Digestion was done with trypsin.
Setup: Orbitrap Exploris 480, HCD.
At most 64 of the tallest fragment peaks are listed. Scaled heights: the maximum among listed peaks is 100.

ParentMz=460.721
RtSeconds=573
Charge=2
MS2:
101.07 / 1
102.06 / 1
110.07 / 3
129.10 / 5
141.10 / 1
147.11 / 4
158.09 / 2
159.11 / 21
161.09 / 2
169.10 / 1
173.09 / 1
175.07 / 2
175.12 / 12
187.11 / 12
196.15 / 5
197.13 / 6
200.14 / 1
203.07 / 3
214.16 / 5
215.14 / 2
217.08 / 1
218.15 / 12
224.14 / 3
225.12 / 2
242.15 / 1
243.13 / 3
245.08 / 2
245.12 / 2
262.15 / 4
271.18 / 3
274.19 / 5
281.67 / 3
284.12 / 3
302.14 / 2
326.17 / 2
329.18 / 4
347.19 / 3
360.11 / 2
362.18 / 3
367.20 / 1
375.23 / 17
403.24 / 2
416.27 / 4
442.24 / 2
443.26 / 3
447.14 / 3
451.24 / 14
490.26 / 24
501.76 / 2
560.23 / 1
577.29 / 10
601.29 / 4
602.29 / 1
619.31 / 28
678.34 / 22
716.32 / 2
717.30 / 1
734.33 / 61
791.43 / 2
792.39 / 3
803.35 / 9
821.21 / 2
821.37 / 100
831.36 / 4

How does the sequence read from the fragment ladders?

Precursor m/z 460.721, charge 2+, neutral mass 919.427 Da.

y ions read from the C-terminal end; the starting point is water plus a proton (19.018):
y1 175.12: +156.10 = R
y2 262.15: +87.03 = S
y3 375.23: +113.08 = L/I
y4 490.26: +115.03 = D
y5 619.31: +129.05 = E
y6 734.33: +115.02 = D
y7 821.37: +87.04 = S
Taking the last y ion from MH+ leaves 99.06 = V

In the b series, reading runs from the N-terminus and begins at a proton (1.007):
b2 187.11: +186.10 = a gap, perhaps S + V
b3 302.14: +115.03 = D

With a calculated mass of 919.425 Da, VSDEDISR is the matched peptide. Note that the steps do not separate L from I.

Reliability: confident
Explained peaks:
175.12  y1
262.15  y2
375.23  y3
490.26  y4
619.31  y5
734.33  y6
821.37  y7
187.11  b2
302.14  b3
158.09  y1-NH3
245.12  y2-NH3
601.29  y5-H2O
716.32  y6-H2O
717.30  y6-NH3
803.35  y7-H2O
169.10  b2-H2O
284.12  b3-H2O
159.11  a2
175.07  internal-SD-CO
203.07  internal-SD
217.08  internal-DE-CO
245.08  internal-DE
360.11  internal-DED
447.14  internal-SDED
102.06  imm(E)